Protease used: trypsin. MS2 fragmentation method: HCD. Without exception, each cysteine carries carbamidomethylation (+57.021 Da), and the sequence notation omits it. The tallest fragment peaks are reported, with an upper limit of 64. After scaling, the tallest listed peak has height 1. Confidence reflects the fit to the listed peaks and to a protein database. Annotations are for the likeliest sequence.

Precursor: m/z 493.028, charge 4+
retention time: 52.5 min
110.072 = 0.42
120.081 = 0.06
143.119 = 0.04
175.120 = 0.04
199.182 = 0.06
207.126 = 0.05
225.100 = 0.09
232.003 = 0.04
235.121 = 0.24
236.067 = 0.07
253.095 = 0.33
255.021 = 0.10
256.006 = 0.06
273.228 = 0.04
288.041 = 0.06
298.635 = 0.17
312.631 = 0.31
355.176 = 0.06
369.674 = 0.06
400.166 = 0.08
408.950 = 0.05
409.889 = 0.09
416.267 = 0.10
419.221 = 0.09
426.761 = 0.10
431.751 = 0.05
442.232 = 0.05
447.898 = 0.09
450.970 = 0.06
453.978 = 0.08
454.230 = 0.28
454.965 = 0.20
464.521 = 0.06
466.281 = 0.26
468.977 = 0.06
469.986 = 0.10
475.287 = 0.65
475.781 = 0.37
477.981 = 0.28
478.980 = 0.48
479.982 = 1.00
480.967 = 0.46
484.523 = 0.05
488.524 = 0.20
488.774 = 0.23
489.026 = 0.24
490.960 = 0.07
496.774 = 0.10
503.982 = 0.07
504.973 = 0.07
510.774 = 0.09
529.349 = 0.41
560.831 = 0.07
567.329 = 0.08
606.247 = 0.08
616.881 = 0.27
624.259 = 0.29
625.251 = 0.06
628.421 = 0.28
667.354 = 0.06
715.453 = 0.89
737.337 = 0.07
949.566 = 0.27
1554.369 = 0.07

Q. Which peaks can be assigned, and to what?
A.
| m/z | ion |
|---|---|
| 715.45 | y6+ |
| 475.29 | y8++ |
| 110.07 | imm H |
| 529.35 | y4+ |
| 253.10 | b2+ |
| 312.63 | b5++ |
| 624.26 | b5+ |
| 628.42 | y5+ |
| 454.23 | b8++ |
| 949.57 | y8+ |
| 616.88 | y11++ |
| 466.28 | y8-H2O++ |
| 489.03 | precursor-NH3++++ isotope |
| 235.12 | internal PH |
| 488.77 | precursor-NH3++++ |
| 488.52 | precursor-H2O++++ |
| 426.76 | y7++ |
| 416.27 | y3+ |
| 225.10 | a2+ |
| 447.90 | b12+++ |
| 510.77 | b9++ |
| 606.25 | b5-H2O+ |
| 400.17 | b3+ |
| 737.34 | b6+ |
| 120.08 | imm F |
| 207.13 | internal PH-CO |
| 175.12 | y1+ |

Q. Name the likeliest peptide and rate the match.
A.
1. DHFSHLLGIPHSVLQIR (prob. 99%)

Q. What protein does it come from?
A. IQ motif and ubiquitin-like domain-containing protein (IQUB, Q8NA54), residues 159 to 175.

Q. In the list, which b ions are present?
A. b2, b3, b5, b6, b8, b9 and b12.

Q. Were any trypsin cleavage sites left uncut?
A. There are none.

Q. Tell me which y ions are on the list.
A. y1, y3, y4, y5, y6, y7, y8 and y11.